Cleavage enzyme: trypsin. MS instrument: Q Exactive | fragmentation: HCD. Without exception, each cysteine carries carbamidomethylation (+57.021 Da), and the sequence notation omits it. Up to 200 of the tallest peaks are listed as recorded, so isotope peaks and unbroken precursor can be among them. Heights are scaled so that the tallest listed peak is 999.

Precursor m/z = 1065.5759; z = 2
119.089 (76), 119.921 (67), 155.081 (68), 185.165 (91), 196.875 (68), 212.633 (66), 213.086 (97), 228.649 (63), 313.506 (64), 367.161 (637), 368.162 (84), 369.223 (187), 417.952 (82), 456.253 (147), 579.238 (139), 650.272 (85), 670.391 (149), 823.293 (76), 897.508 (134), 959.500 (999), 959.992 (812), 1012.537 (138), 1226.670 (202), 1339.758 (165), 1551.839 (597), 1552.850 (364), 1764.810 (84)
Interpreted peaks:
- y(3)+, 369.223
- y(4)+, 456.253
- y(6)+, 670.391
- y(8)+, 897.508
- y(9)+, 1012.537
- y(11)+, 1226.670
- y(12)+, 1339.758
- y(14)+, 1551.839
- y(18)++, 959.500
- a(2)+, 185.165
- PG internal, 155.081
- PD internal, 213.086
- PGPD internal, 367.161
- PGPDPD internal, 579.238
- PGPD internal M+1, 368.162
- y(14)+ M+1, 1552.850
Peptide matches:
1. VLPGPDPDLTLDQVTISPPR (prob. 90%)
Modifications: none; Elemental formula: C95H156N24O31; Monoisotopic mass: 2129.1368 Da; Explained intensity: 73%; Bond coverage: 9 of 19; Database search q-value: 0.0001; Observed mass: 2129.137 Da; Order taken from the database: V1-L2, P3-D6, P7-D8, T10-L11, Q13-V14, T15-I16, P18-R20